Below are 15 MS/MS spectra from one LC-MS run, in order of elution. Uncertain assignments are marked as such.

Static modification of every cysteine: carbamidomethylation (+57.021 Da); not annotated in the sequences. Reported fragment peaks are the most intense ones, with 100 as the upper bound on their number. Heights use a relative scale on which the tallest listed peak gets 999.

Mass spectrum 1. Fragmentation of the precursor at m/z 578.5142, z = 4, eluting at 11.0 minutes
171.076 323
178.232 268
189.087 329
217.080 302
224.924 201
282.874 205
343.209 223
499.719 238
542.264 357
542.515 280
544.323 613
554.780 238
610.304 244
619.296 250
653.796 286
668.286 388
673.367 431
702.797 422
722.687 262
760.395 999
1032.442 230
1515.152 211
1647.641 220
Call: SESHRKS(ph)LGSGESESESRPGK, probability 0.40; or SES(ph)HRKSLGSGESESESRPGK, probability 0.40; or S(ph)ESHRKSLGSGESESESRPGK, probability 0.05
Peaks accounted for, assuming the first:
y7	760.40
y5	544.32
y6	673.37
b13-H2O 2+	702.80
b12 2+	668.29
a2	189.09
b2	217.08
y13 2+	653.80
b12-H3PO4 2+	619.30
b11-H3PO4 2+	554.78

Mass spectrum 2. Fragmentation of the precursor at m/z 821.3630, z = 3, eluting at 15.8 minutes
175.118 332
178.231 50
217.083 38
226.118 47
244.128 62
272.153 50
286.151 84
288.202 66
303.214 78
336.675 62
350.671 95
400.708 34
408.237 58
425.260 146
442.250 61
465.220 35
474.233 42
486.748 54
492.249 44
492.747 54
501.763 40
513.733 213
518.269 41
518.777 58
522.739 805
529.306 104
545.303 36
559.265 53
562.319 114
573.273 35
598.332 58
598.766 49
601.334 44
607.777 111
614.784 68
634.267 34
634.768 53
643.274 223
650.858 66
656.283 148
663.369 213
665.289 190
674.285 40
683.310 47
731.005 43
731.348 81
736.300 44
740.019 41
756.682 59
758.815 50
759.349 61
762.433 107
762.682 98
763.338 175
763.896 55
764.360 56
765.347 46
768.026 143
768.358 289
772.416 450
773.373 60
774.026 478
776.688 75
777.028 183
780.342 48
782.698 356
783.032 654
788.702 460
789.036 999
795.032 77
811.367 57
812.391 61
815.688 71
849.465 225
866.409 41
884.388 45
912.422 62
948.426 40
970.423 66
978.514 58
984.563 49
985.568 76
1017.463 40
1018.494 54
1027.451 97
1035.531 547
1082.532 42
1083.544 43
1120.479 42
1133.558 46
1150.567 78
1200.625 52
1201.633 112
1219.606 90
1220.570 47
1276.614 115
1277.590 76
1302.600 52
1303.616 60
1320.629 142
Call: ERREEQTDTS(ph)DGESVTHHIR, probability 0.70; or ERREEQTDT(ph)SDGESVTHHIR, probability 0.25
Peaks accounted for, assuming the first:
precursor-H3PO4 3+ isotope	789.04
b8 2+	522.74
y9	1035.53
precursor-H3PO4 3+	788.70
y1	175.12
y7	849.47
y5	663.37
b8-H2O 2+	513.73
b11-H3PO4 2+	665.29
y3	425.26
y12-H3PO4	1320.63
y4	562.32
b10-H3PO4 2+	607.78
y6	762.43
b8-NH3	1027.45
b5 2+	350.67
b2	286.15
y10	1150.57
precursor-NH3 3+	815.69
y2	288.20
b17-H3PO4 2+	970.42
b7-NH3	912.42
b3	442.25
y3-NH3	408.24
y8	978.51
b6-NH3	811.37
y9-NH3	1018.49
b5-NH3	683.31
y9 2+	518.27
b7 2+	465.22

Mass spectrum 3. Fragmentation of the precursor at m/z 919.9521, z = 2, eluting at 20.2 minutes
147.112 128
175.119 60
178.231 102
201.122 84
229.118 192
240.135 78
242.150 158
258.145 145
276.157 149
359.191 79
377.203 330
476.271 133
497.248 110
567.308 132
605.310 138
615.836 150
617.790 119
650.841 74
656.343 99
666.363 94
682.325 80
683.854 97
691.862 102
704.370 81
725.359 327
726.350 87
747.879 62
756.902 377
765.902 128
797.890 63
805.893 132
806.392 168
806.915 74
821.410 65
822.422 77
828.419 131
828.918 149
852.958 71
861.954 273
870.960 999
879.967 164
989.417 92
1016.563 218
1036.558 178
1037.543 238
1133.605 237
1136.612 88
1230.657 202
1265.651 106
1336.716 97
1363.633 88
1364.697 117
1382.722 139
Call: LDSPSRS(ph)PSKVEVTEK, probability 0.90
Peaks accounted for:
precursor-H3PO4 2+	870.96
y14-H3PO4 2+	756.90
y3	377.20
b7-H3PO4	725.36
b10-H3PO4	1037.54
y9	1016.56
b2	229.12
y14 2+ isotope	806.39
y2	276.16
y2-H2O	258.15
y5	605.31
y4	476.27
y14 2+	805.89
y1	147.11
b11 2+	617.79
b13-H3PO4	1364.70
b12-H3PO4	1265.65
b6	656.34
b9-H2O	989.42
b11-H3PO4	1136.61
b12	1363.63
a2	201.12
y6	704.37
b12 2+	682.33
y3-H2O	359.19
b8-H3PO4	822.42

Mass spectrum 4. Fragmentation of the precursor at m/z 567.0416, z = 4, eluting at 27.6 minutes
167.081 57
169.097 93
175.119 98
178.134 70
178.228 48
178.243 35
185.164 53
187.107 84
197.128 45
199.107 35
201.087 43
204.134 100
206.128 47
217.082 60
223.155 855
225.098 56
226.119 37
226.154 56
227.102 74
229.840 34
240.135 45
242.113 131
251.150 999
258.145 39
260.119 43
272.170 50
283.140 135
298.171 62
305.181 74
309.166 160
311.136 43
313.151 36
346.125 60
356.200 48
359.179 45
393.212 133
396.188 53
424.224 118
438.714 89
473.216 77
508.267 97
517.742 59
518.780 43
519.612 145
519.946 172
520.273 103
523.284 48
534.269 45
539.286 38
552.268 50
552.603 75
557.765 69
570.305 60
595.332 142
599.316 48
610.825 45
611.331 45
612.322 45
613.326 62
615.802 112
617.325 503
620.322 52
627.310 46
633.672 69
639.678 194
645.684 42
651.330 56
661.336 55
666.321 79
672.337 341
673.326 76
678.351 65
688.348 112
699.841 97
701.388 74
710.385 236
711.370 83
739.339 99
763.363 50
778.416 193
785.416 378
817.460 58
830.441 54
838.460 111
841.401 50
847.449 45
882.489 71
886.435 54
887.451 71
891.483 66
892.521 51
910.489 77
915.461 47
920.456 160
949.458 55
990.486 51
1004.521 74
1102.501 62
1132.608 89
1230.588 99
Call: HLPGSPSIRT(ph)PEKPAPGSATGK, probability 0.45; or HLPGSPS(ph)IRTPEKPAPGSATGK, probability 0.25; or HLPGS(ph)PSIRTPEKPAPGSATGK, probability 0.20
Peaks accounted for, assuming the first:
b2	251.15
a2	223.16
y7	617.33
y9	785.42
y20 3+	672.34
y7 2+	309.17
y9 2+	393.21
internal-PGS	242.11
y17-H3PO4 2+	838.46
y6	520.27
y2	204.13
internal-PA	169.10
y2-NH3	187.11
y19-H3PO4 2+	910.49
internal-PE	227.10
y3	305.18
y17 2+	887.45
y12 2+	570.31
internal-KP	226.15
internal-PEKPA	523.28
y7-H2O	599.32
internal-EK-H2O	240.14
internal-EK	258.15
internal-PGSPSI	539.29
internal-APG	226.12
internal-APGS	313.15
internal-PE-CO	199.11

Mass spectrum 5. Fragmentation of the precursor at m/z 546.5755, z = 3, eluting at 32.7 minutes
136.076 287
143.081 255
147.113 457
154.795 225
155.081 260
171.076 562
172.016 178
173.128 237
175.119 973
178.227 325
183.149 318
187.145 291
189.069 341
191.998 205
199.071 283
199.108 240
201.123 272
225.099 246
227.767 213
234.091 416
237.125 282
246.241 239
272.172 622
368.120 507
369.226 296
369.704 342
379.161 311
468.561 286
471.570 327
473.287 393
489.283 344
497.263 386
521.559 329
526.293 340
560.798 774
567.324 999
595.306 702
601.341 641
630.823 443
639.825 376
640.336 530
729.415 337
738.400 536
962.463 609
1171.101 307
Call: CTASS(ph)LAEHQANLR, probability 0.85; or CTAS(ph)SLAEHQANLR, probability 0.10
Peaks accounted for, assuming the first:
y1	175.12
y10-H3PO4 2+	560.80
y5	601.34
y6	738.40
internal-SS(ph)L	368.12
a2	234.09
y4	473.29
y12-H3PO4 2+	639.83
y6 2+	369.70
y9 2+	526.29

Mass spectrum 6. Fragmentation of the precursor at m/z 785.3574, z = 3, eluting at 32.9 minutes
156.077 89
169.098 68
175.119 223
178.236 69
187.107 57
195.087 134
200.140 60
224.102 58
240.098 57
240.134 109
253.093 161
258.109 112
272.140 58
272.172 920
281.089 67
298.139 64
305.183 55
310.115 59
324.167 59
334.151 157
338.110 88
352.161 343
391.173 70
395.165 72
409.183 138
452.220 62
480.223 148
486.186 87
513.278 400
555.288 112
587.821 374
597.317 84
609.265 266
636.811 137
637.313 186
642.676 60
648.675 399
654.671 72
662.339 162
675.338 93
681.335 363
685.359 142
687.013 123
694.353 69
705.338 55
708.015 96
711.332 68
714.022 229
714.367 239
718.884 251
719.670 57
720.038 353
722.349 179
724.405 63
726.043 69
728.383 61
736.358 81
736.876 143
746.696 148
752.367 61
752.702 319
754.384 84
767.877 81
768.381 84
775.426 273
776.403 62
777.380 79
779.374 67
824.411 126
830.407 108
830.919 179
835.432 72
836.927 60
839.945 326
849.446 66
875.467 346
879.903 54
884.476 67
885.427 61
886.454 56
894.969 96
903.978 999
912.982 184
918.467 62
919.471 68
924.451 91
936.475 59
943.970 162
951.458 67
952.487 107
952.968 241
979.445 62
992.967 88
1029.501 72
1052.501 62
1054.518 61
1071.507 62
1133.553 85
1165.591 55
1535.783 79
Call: VDHGAEIITQS(ph)PSRSS(ph)VASPR, probability 0.35; or VDHGAEIITQS(ph)PSRS(ph)SVASPR, probability 0.30; or VDHGAEIITQS(ph)PS(ph)RSSVASPR, probability 0.15; or VDHGAEIITQS(ph)PSRSSVAS(ph)PR, probability 0.10
Peaks accounted for, assuming the first:
y2	272.17
y10-H3PO4 2+	513.28
b3	352.16
precursor-H3PO4 3+	752.70
b6	609.27
y18-H3PO4 2+	952.97
y1	175.12
b7	722.35
b3-H2O	334.15
b5	480.22
y7-H3PO4	685.36
b4	409.18
y15-H3PO4 2+	824.41
internal-GAE	258.11
y17-H3PO4 2+	924.45
b19-H3PO4 2+	992.97
internal-S(ph)VA	338.11
b11-H3PO4	1133.55
y14-H3PO4 2+ isotope	768.38
y14-H3PO4 2+	767.88
internal-HGAE	395.17
b8	835.43
b4-H2O	391.17
a7	694.35
b9-H2O isotope	919.47
y13-H3PO4 2+	711.33
b9-H2O	918.47
internal-DHG	310.12
a3	324.17
b9	936.48
a2	187.11
internal-GAE-H2O	240.10

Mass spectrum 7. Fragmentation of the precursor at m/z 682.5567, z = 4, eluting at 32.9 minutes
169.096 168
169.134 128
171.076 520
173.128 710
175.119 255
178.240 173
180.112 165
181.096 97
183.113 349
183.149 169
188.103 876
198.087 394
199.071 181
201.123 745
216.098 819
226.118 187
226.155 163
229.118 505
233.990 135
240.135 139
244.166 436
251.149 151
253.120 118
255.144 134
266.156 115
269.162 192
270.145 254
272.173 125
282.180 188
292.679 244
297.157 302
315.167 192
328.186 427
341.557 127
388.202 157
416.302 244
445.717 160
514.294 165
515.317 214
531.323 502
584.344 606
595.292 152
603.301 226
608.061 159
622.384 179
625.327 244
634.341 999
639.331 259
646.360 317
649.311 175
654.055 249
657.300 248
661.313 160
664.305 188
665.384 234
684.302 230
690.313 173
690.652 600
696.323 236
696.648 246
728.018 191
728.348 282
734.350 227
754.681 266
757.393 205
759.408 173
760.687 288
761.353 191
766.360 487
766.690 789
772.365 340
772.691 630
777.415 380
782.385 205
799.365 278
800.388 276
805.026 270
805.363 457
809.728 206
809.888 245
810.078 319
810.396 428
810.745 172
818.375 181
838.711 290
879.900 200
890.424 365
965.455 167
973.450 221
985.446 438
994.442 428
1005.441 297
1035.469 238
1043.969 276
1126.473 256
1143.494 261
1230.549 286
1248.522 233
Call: NTVDLVNTHHLHSSS(ph)DDEDDRLK, probability 0.70; or NTVDLVNTHHLHS(ph)SSDDEDDRLK, probability 0.15; or NTVDLVNTHHLHSS(ph)SDDEDDRLK, probability 0.10
Peaks accounted for, assuming the first:
a2	188.10
b2	216.10
y19 3+	766.69
y4	531.32
y20 3+ isotope	805.36
y17-H3PO4 2+	994.44
internal-VDL	328.19
b2-H2O	198.09
y7	890.42
y5	646.36
b3-H2O	297.16
y8	1005.44
y18-H3PO4 2+	1043.97
y20 3+	805.03
b6-NH3	625.33
y3	416.30
y11-H3PO4	1248.52
y6-H2O	757.39
b3	315.17
y14-H3PO4 2+	818.38
b2-NH3	199.07
y4-NH3	514.29
y7 2+	445.72
y6 2+	388.20

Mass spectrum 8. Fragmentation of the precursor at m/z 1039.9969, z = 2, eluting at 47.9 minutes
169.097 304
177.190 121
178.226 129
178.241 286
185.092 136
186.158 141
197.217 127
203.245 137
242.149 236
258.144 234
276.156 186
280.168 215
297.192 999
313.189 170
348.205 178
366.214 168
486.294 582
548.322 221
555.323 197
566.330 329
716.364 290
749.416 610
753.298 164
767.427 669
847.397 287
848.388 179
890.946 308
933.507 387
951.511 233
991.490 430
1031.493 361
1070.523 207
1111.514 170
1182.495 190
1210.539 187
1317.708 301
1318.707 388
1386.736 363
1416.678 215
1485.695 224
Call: LSPAKS(ph)PSLSPSPPS(ph)PIEK, probability 0.85
Peaks accounted for:
internal-PAK	297.19
y7-H3PO4	749.42
y4	486.29
y13-H3PO4 isotope	1318.71
y9-H3PO4	933.51
y9	1031.49
b6-H3PO4	566.33
y17-H3PO4 2+	890.95
y13-H3PO4	1317.71
y7	847.40
y2-H2O	258.14
b3-H2O	280.17
y2	276.16
b8	848.39

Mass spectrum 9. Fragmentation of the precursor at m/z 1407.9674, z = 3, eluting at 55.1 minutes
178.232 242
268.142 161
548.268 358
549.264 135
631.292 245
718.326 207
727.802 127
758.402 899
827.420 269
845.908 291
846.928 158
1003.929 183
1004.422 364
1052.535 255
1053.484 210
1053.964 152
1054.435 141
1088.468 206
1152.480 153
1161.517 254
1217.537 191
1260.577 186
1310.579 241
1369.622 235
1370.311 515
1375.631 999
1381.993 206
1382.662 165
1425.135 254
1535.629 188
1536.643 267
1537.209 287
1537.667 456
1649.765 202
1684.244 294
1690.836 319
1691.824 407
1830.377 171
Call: (pyro)-QRPHESPCTLACDTSGPEVSQIPCRPQPQS(ph)PLGSQEK, probability 0.90
Peaks accounted for:
y12	1375.63
y7	758.40
b18 2+ isotope	1004.42
y5	548.27
y15-H3PO4	1690.84
y15-H3PO4 2+	845.91
y8-H3PO4	827.42
b13 isotope	1536.64
y10-H3PO4	1052.54
b5	631.29
b6	718.33
b20-NH3 2+	1088.47
b22 2+	1217.54
b13	1535.63
b11	1260.58
b18 2+	1003.93
b2	268.14
b21-NH3 2+	1152.48

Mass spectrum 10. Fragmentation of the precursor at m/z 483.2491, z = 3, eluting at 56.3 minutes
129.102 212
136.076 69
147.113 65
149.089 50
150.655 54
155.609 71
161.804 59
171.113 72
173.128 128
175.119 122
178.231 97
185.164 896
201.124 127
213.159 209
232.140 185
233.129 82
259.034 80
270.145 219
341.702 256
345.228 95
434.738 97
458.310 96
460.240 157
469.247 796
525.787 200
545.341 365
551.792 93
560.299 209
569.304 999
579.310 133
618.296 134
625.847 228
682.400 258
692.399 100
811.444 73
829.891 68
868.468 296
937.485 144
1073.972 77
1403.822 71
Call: VISLS(ph)GEHSIIGR, probability 0.99
Peaks accounted for:
y11-H3PO4 2+	569.30
a2	185.16
y9-H3PO4 2+	469.25
y5	545.34
y8	868.47
y6	682.40
y6 2+	341.70
y12-H3PO4 2+	625.85
b2	213.16
y10-H3PO4 2+	525.79
y2	232.14
y9-H3PO4	937.49
y11 2+	618.30
internal-IS-CO	173.13
internal-IS	201.12
y1	175.12
y8 2+	434.74
y4	458.31
y3	345.23
y7	811.44
internal-IG	171.11

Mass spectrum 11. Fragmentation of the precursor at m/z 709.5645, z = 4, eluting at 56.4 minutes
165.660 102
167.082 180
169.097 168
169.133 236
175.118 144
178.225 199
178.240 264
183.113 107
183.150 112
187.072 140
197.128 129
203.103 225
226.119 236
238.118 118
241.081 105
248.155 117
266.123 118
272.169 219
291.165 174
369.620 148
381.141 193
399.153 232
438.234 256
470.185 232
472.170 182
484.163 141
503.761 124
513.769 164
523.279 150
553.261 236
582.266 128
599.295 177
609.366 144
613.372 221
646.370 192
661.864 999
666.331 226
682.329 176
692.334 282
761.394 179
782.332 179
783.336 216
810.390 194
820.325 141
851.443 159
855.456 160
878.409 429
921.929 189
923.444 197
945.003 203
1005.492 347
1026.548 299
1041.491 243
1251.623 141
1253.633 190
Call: TEGDS(ph)PAAALSPQMHQEPVQQDFSGK, probability 0.60; or T(ph)EGDSPAAALSPQMHQEPVQQDFSGK, probability 0.30
Peaks accounted for, assuming the first:
y15 2+	878.41
y9	1005.49
y4	438.23
y5	553.26
a2	203.10
y16 2+	921.93
b5-H3PO4	472.17
b9-H3PO4	782.33
y3	291.17

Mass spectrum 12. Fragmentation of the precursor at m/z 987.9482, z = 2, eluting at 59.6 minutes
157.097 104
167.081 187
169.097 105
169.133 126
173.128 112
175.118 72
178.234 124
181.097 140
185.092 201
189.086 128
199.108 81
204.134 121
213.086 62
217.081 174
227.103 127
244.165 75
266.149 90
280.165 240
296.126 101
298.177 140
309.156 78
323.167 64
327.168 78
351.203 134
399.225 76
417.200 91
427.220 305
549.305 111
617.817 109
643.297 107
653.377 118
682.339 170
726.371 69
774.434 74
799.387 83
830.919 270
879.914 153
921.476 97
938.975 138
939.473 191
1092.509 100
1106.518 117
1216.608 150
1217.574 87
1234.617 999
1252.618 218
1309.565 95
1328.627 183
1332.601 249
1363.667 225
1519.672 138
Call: SEPSLEPESFRS(ph)PTFGK, probability 0.95
Peaks accounted for:
y11-H3PO4	1234.62
internal-EPSL	427.22
y15-H3PO4 2+	830.92
y11	1332.60
internal-PSL-H2O	280.17
y12-H3PO4	1363.67
internal-PS	185.09
internal-PS-H2O	167.08
b12-H3PO4	1328.63
b2	217.08
y12-H3PO4 2+	682.34
y15 2+	879.91
internal-PSL	298.18
internal-PT-H2O	181.10
y3	351.20
a2	189.09
internal-EP	227.10
y2	204.13
y9	1106.52
y5	549.31
y11-H3PO4 2+	617.82
b6	643.30
internal-PS-CO	157.10
b3-H2O	296.13
internal-PT	199.11
y7-H3PO4	774.43

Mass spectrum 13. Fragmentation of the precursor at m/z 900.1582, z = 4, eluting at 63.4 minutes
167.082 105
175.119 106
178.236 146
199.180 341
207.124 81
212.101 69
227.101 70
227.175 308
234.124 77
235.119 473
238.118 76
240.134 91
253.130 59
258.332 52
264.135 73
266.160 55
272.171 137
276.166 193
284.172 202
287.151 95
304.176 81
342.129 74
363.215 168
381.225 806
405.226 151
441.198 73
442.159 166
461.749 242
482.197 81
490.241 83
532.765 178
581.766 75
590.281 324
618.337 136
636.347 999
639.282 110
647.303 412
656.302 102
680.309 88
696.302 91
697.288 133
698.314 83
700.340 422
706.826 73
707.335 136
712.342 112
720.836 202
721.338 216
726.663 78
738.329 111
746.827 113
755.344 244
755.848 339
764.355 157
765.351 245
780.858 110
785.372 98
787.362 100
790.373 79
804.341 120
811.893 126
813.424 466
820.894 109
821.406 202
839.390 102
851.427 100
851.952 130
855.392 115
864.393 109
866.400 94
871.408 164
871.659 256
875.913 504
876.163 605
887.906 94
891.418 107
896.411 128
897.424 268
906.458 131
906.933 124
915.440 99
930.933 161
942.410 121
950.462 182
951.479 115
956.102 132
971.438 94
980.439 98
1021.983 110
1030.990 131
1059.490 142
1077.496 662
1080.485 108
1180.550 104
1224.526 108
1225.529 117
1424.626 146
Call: FRTPS(ph)ELHNDNFSLSTIAEGSHPNDDPSAPHK, probability 0.90; or FRT(ph)PSELHNDNFSLSTIAEGSHPNDDPSAPHK, probability 0.10
Peaks accounted for, assuming the first:
y6	636.35
y3	381.23
y10	1077.50
b7-H3PO4	813.42
b6-H3PO4	700.34
b11-H3PO4 2+	647.30
b10-H3PO4 2+	590.28
b12-H3PO4 2+ isotope	721.34
y2	284.17
b12-H3PO4 2+	720.84
b9-H3PO4 2+	532.77
y3-H2O	363.22
internal-PNDD	442.16
b13-H3PO4 2+	764.36
b3	405.23
y10-H2O	1059.49
y6-H2O	618.34
y25 3+	896.41
b13-H2O 2+	804.34
y20-NH3 2+	1021.98
b14-H3PO4 2+	820.89
y9	980.44
b2-NH3	287.15
y8	866.40
b11 2+	696.30
internal-PSAPH	490.24
b2	304.18
y2-H2O	266.16

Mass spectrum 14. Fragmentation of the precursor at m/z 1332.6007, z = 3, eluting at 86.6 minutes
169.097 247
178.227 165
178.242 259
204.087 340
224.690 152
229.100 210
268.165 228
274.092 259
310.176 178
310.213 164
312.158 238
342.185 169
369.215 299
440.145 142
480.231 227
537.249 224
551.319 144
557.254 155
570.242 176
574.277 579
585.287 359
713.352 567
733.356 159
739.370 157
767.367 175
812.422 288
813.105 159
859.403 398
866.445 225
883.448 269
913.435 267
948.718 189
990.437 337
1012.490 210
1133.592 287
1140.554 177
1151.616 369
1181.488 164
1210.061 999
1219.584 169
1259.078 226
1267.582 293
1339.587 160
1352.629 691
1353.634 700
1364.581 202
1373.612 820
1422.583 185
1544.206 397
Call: GPSPLVTMTPAVPAVT(ph)PVDEESSDGEPDQEAVQSSTYK, probability 0.55; or GPSPLVTMTPAVPAVTPVDEESS(ph)DGEPDQEAVQSSTYK, probability 0.20; or GPSPLVTMTPAVPAVTPVDEES(ph)SDGEPDQEAVQSSTYK, probability 0.15
Peaks accounted for, assuming the first:
y12 isotope	1353.63
y12	1352.63
y6	713.35
b12	1151.62
y5	585.29
internal-TPAV	369.22
y7	812.42
b12-H2O	1133.59
y8	883.45
internal-PVD	312.16
internal-PAV	268.17
b9-H2O	866.45
y9	1012.49
y2	310.18
y10	1140.55
internal-PVDEE	570.24
internal-PLV	310.21
b6	551.32

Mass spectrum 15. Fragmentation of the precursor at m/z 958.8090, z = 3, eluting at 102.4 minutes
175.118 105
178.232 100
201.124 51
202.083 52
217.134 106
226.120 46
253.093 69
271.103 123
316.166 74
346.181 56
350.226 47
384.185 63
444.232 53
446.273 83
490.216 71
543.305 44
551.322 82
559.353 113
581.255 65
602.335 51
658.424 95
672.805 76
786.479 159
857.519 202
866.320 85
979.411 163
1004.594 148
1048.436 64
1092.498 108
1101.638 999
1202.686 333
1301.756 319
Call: NSS(ph)LPSEQHGDDLIVTPFAQVLASLR, probability 0.65; or NSSLPS(ph)EQHGDDLIVTPFAQVLASLR, probability 0.25; or NS(ph)SLPSEQHGDDLIVTPFAQVLASLR, probability 0.05
Peaks accounted for, assuming the first:
y10	1101.64
y11	1202.69
y12	1301.76
y8	857.52
y7	786.48
y9	1004.59
b3-H3PO4	271.10
y5	559.35
y1	175.12
y6	658.42
y4	446.27
y10 2+	551.32
internal-PFA	316.17
b4-H3PO4	384.19
b2	202.08
internal-VT	201.12

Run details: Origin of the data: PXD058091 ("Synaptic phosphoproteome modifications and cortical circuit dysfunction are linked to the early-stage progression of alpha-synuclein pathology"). Taxon: Mus musculus. Recorded for this sample: strain: C57; material: sensorimotor cortex homogenate; treatment: alpha-synuclein preformed fibrils; time: 3 months post-injection; extract: phosphopeptide enrichment (PolyMAC). The protease used was trypsin. The spectra come from Orbitrap Fusion Lumos, and fragmentation was by HCD.